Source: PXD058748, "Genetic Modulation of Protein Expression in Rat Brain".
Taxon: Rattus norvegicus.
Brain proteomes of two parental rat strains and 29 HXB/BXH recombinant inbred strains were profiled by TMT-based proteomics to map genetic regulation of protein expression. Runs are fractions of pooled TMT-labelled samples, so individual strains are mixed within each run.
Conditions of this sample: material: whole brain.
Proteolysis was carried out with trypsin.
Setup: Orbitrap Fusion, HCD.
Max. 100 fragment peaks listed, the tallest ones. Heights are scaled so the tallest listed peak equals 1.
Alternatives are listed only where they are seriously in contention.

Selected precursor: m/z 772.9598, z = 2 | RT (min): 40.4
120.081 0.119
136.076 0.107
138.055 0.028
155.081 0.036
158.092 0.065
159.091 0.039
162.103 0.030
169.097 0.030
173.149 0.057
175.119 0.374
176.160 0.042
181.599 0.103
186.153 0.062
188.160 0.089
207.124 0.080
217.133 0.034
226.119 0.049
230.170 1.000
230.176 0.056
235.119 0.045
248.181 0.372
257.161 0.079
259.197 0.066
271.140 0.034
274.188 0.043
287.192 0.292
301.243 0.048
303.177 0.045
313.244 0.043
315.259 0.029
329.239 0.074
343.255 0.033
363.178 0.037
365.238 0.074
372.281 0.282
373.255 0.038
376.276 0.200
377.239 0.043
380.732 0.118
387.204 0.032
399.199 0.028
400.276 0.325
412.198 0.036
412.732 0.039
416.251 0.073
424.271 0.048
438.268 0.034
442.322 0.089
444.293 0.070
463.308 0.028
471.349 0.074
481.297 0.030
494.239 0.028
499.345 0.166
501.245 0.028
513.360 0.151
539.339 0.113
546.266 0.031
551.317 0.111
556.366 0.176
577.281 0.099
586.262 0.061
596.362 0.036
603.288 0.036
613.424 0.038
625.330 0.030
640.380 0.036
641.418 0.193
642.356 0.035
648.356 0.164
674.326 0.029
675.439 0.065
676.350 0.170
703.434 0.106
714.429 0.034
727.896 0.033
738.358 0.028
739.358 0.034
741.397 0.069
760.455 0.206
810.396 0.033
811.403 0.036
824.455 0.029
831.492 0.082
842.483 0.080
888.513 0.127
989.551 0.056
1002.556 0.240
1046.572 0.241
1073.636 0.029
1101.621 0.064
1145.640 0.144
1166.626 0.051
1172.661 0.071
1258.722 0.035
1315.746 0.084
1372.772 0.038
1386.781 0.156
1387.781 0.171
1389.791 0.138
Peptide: (+229.16)-GLVGFGAGNVAVVR
Reliability: almost certain
Alternatives: nothing close
PTMs: a TMT 6/10/11-plex tag on the N-terminus | Calculated monoisotopic mass: 1543.9038 Da | Mass error: +0.8 ppm | Explained intensity: 51% | Bonds covered: 13 of 13 | From protein: Major facilitator superfamily domain containing 8 (Mfsd8, A0A8I6ANA0) | Observed mass: 1543.905 Da | Order taken from the database: none
Fragment ions: 175.119: y(1) | 274.188: y(2) | 373.255: y(3) | 444.293: y(4) | 714.429: y(7) | 842.483: y(9) | 989.551: y(10) | 1046.572: y(11) | 1145.640: y(12) | 1258.722: y(13) | 287.192: b(1) | 400.276: b(2) | 499.345: b(3) | 556.366: b(4) | 703.434: b(5) | 760.455: b(6) | 831.492: b(7) | 888.513: b(8) | 1002.556: b(9) | 1101.621: b(10) | 1172.661: b(11) | 158.092: y(1)-NH3 | 257.161: y(2)-NH3 | 640.380: y(6)-NH3 | 259.197: a(1) | 372.281: a(2) | 471.349: a(3) | 675.439: a(5) | 1073.636: a(10) | 271.140: GNV internal | 120.081: Imm-F | 230.170: intact tag